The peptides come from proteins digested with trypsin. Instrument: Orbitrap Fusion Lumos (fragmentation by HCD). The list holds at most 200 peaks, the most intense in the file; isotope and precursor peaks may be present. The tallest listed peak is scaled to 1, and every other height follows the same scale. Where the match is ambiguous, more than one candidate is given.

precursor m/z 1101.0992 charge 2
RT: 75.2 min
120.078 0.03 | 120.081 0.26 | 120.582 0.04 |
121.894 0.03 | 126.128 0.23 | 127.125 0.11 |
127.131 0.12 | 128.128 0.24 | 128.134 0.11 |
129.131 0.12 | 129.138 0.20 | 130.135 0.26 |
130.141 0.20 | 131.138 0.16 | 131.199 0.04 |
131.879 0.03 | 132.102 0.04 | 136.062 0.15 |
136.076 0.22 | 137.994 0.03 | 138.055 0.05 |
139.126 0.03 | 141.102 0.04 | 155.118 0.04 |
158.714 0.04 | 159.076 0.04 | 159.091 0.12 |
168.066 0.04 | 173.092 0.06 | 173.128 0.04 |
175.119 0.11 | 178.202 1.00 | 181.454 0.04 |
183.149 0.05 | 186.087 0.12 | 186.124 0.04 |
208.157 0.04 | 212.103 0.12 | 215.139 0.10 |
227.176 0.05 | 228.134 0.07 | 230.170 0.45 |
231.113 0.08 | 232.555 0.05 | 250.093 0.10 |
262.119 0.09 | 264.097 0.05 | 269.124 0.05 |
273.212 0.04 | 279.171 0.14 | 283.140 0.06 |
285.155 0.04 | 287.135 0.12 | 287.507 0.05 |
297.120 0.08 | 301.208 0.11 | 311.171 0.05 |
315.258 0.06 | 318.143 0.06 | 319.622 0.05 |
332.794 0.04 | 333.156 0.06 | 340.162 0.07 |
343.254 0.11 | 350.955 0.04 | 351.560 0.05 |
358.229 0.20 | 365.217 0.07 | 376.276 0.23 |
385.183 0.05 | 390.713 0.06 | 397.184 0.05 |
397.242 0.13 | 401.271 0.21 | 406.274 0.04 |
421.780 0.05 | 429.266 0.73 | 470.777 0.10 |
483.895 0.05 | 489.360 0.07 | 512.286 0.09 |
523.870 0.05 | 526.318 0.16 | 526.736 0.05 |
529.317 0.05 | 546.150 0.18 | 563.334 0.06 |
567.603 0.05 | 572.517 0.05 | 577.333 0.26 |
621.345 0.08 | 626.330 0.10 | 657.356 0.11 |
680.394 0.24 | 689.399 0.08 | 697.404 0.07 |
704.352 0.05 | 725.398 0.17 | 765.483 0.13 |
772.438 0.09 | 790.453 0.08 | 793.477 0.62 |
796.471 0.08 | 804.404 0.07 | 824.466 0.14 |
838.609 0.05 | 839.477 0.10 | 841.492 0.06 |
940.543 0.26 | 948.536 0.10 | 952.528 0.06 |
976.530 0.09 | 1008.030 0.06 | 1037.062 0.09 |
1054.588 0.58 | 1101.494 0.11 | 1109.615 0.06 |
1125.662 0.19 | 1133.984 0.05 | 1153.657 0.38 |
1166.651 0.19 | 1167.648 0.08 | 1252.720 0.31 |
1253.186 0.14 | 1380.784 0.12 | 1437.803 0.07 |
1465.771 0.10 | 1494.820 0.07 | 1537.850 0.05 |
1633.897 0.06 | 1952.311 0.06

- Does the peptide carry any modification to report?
  Yep: a TMT 6/10/11-plex tag on the N-terminus.

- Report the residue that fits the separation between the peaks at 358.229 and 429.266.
  Gap of 71.037 observed, consistent with residue mass 71.037 for alanine (A).

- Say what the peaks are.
  b3 = 429.266 | b7 = 793.477 | b9 = 1054.588 | cleaved tag = 230.170 | b10 = 1153.657 | b11 = 1252.720 | immonium F = 120.081 | b8 = 940.543 | reporter ion = 130.135 | b6 = 680.394 | reporter ion = 128.128 | reporter ion = 126.128 | a3 = 401.271 | b2 = 358.229 | reporter ion = 129.138 | reporter ion = 130.141 | a10 = 1125.662 | reporter ion = 131.138 | b4 = 526.318 | y2 = 279.171 | a7 = 765.483 | internal-GGA = 186.087 | b12 = 1380.784 | reporter ion = 127.131 | internal-TGQ = 287.135 | reporter ion = 129.131 | reporter ion = 128.134 | reporter ion = 127.125 | b1 = 301.208 | internal-PPGLFN = 626.330 | internal-PPGLF = 512.286 | internal-PPGL = 365.217 | b14 = 1494.820 | b13 = 1437.803 | internal-GQF = 333.156 | internal-TGQ-H2O = 269.124 | a1 = 273.212 | internal-VQG = 285.155 | y1 = 132.102

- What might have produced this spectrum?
  [TMT6plex]-AGAPPGLFNVVQGGAATGQFL, 99%